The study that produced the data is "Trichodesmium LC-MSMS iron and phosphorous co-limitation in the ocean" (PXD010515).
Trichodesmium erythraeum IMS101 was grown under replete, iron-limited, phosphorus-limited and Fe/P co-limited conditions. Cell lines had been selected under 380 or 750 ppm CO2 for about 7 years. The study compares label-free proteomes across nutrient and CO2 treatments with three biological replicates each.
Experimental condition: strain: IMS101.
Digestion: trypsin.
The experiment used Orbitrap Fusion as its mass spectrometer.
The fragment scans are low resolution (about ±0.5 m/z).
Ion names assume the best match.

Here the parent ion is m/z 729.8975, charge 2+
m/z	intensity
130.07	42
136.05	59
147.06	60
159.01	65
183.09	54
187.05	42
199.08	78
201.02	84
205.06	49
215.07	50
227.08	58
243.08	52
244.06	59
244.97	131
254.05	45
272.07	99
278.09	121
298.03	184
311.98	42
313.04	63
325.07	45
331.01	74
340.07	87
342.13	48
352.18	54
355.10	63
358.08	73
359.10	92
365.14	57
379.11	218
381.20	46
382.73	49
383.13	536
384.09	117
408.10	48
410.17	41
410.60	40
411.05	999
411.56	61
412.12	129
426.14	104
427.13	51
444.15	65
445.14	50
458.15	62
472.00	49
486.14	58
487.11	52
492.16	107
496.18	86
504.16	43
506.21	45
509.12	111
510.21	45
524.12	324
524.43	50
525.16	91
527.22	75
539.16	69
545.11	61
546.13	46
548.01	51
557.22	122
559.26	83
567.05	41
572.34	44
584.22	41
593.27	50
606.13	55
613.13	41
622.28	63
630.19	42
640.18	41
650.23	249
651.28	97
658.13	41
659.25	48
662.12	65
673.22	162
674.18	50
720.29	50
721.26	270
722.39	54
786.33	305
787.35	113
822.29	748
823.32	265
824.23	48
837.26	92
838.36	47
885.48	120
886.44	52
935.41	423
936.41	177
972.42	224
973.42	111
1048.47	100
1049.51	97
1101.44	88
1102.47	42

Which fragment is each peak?
b4 (411.05), y8 (822.29), a4 (383.13), y9 (935.41), b5 (524.12), y8 isotope (823.32), y6 (650.23), y3 (379.11), b3 (298.03), y9 isotope (936.41), y2 (278.09), y4 (492.16), y10 (1048.47), y6 isotope (651.28), a5 (496.18), y1 (147.06), b2 (183.09), y5 (593.27), b7-H2O (720.29), b5-H2O (506.21), y1-NH3 (130.07)

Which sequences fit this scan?
[-17.0265]-QADLLITAGTITMK
Chance of being right: 99%
Close rivals: nothing close

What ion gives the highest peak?
You are looking at b4 at m/z 411.05, which corresponds to the first 4 residues (QADL), charge 1+.